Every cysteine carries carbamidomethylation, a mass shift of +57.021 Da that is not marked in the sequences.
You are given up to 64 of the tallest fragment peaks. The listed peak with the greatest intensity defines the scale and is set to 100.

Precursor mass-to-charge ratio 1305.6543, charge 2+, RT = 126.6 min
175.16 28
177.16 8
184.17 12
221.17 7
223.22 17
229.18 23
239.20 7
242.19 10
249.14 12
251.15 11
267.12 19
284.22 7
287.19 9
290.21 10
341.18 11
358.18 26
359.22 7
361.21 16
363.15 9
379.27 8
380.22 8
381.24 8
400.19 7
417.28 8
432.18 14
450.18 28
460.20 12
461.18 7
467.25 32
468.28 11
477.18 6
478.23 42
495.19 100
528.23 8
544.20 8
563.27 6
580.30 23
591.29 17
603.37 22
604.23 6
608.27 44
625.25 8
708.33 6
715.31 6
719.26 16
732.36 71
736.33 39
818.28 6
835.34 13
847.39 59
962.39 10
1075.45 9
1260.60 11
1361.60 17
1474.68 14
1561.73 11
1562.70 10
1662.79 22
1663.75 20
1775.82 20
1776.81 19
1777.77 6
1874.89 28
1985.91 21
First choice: NNEHIQVITSLTNALDDESVIER
Confidence: high
Not ruled out: none
Chemical formula: C109H180N32O42; Mass error: +0.3 ppm; Bond coverage: 18 of 22; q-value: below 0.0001; Protein match: PTS system mannitol-specific EIICBA component (mtlA, P00550); Protein positions: 597-619; Taxon: Escherichia coli; Neutral mass: 2609.294 Da; Order not shown by the fragments: N13-A14, S19-V20, I21-E22
Assignments: y1 (175.16) | b2 (229.18) | y2-NH3 (287.19) | b3-NH3 (341.18) | b3 (358.18) | b3 isotope (359.22) | y3-NH3 (400.19) | y3 (417.28) | a4 (467.25) | b4-H2O (477.18) | b4-NH3 (478.23) | b4 (495.19) | a5 (580.30) | b5-NH3 (591.29) | y5 (603.37) | y5 isotope (604.23) | b5 (608.27) | b11²⁺ (625.25) | a6 (708.33) | y6-NH3 (715.31) | b6-NH3 (719.26) | y6 (732.36) | b6 (736.33) | b7-NH3 (818.28) | b7 (835.34) | y7 (847.39) | y8 (962.39) | y9 (1075.45) | y11 (1260.60) | y12 (1361.60) | y13 (1474.68) | y14 (1561.73) | y14 isotope (1562.70) | y15 (1662.79) | y15 isotope (1663.75) | y16 (1775.82) | y16 isotope (1776.81) | y17 (1874.89) | y18-NH3 (1985.91)

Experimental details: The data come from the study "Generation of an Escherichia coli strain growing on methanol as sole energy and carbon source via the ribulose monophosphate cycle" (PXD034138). Organism: Escherichia coli. Conditions of this sample: material: cells. The protein sample was treated with trypsin for digestion. Analysis was carried out on Orbitrap Fusion Lumos. Low-resolution MS/MS; allow 0.5 m/z on fragment masses.